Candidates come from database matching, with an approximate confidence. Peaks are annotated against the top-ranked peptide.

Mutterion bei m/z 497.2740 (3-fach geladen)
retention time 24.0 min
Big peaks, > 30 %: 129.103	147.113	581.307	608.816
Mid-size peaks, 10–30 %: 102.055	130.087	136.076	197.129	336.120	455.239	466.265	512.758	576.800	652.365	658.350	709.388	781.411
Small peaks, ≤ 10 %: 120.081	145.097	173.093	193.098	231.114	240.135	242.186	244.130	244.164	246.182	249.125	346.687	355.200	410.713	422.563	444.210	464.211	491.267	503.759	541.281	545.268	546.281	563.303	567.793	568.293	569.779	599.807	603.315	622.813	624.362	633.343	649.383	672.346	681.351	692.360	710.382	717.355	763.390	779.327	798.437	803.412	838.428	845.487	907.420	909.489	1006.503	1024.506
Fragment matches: [(147.113, "y1"), (246.182, "y2"), (466.265, "y4"), (709.388, "y6"), (355.200, "y6 2+"), (838.428, "y7"), (455.239, "y8 2+"), (1024.506, "y9"), (512.758, "y9 2+"), (576.800, "y10 2+"), (633.343, "y11 2+"), (422.563, "y11 3+"), (652.365, "b6"), (781.411, "b7"), (541.281, "b10 2+"), (622.813, "b11 2+"), (672.346, "b12 2+"), (129.103, "y1-H2O"), (130.087, "y1-NH3"), (692.360, "y6-NH3"), (346.687, "y6-NH3 2+"), (410.713, "y7-H2O 2+"), (567.793, "y10-H2O 2+"), (568.293, "y10-NH3 2+"), (763.390, "b7-H2O"), (503.759, "b9-H2O 2+"), (197.129, "a2"), (491.267, "parent-H2O 3+"), (242.186, "LK internal"), (244.130, "KD internal"), (336.120, "DGY internal"), (444.210, "KDAE internal"), (102.055, "immonium E"), (136.076, "immonium Y")]
Sequence: (pyro)-QLLKDAEKDGYVK, probability 90%
Monoisotopic mass: 1488.7824 Da
Protein: F420-dependent formate dehydrogenase 1 subunit beta (fdhB1, Q6LXQ2)
Position in protein: 226-238
Protein's organism: Methanococcus maripaludis
Observed mass: 1488.800 Da

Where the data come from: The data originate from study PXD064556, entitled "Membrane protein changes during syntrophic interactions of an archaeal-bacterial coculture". The study's record names Nitratidesulfovibrio vulgaris str. Hildenborough and Methanococcus maripaludis S2. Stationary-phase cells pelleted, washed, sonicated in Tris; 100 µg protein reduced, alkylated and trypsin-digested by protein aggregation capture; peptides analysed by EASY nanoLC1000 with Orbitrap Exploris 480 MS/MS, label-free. Experimental condition: treatment: monoculture; material: whole cells; medium: CCMA medium, anaerobic, 37 °C; time: stationary phase. The proteins had been digested by trypsin. MS2 spectra: HCD, acquired on Orbitrap Exploris 480.